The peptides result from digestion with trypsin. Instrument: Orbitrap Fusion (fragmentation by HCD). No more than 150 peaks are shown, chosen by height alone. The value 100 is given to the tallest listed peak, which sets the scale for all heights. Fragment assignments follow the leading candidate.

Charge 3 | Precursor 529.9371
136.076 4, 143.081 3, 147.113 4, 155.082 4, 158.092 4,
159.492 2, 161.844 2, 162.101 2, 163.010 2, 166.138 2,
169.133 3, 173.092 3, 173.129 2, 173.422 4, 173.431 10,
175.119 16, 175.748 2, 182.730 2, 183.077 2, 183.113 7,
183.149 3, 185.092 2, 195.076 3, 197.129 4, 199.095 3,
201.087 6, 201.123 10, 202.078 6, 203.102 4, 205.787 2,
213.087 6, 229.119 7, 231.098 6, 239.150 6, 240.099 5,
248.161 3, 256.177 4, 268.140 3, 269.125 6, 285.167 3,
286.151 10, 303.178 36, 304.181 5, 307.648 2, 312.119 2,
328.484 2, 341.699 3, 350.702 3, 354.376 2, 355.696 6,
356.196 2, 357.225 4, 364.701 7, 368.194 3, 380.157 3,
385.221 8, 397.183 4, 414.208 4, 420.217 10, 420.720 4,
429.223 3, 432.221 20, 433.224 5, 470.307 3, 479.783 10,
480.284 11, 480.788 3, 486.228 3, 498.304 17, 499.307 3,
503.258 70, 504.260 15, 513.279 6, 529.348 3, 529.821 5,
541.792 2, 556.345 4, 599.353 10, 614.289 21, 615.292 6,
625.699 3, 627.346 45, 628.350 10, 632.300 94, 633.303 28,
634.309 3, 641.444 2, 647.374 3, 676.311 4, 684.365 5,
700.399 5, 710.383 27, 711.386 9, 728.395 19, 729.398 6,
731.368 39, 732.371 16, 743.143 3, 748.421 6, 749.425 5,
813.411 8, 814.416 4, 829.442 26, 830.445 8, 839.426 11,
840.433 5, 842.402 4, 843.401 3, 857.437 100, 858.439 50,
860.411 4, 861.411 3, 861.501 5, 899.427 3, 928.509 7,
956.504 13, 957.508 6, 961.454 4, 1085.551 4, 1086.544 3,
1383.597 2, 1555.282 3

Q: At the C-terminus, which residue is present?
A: Arginine, symbol R.

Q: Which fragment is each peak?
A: 857.44 b7, 632.30 y5, 503.26 y4, 858.44 b7 isotope, 627.35 b5, 731.37 y6, 303.18 y2, 633.30 y5 isotope, 710.38 b6-H2O, 829.44 a7, 614.29 y5-H2O, 432.22 y3, 728.40 b6, 498.30 b4, 175.12 y1, 732.37 y6 isotope, 504.26 y4 isotope, 956.50 b8, 839.43 b7-H2O, 599.35 a5, 286.15 y2-NH3, 628.35 b5 isotope, 201.12 internal-EV-CO, 420.22 b7-H2O++, 711.39 b6-H2O isotope, 830.45 a7 isotope, 385.22 b3, 928.51 a8, 364.70 b6++, 229.12 internal-EV, 957.51 b8 isotope, 615.29 y5-H2O isotope, 213.09 internal-ET-H2O, 231.10 internal-ET, 729.40 b6 isotope, 201.09 internal-EA, 355.70 b6-H2O++, 239.15 b2-NH3, 700.40 a6, 840.43 b7-H2O isotope, 304.18 y2 isotope, 433.22 y3 isotope, 961.45 y8, 842.40 y7-H2O, 203.10 internal-ET-CO, 860.41 y7, 420.72 b7-H2O++ isotope, 414.21 y3-H2O, 1085.55 b9, 357.23 a3, 256.18 b2, 158.09 y1-NH3, 634.31 y5 2nd isotope, 173.09 internal-EA-CO, 486.23 y4-NH3, 843.40 y7-H2O isotope, 861.41 y7 isotope, 499.31 b4 isotope, 470.31 a4, 285.17 y2-H2O, 429.22 b7++, 368.19 b3-NH3, 307.65 y5-H2O++, 356.20 b6-H2O++ isotope, 183.08 internal-EA-H2O

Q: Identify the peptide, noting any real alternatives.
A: VRELETEVEAEQR (almost certain, 99%)

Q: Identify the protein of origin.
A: Myosin heavy chain, fast skeletal muscle-like (LOC106593196, A0ABM3E517, Salmo salar), residues 1823 to 1835; number of other genes with the same peptide: 28.

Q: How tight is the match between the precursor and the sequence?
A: The calculated m/z is 529.9373, so the error is -0.3 ppm.

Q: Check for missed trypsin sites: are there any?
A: Missed sites: 1, after R2.

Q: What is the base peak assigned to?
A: You are looking at b7 at m/z 857.437, which corresponds to the first 7 residues (VRELETE), charge 1+.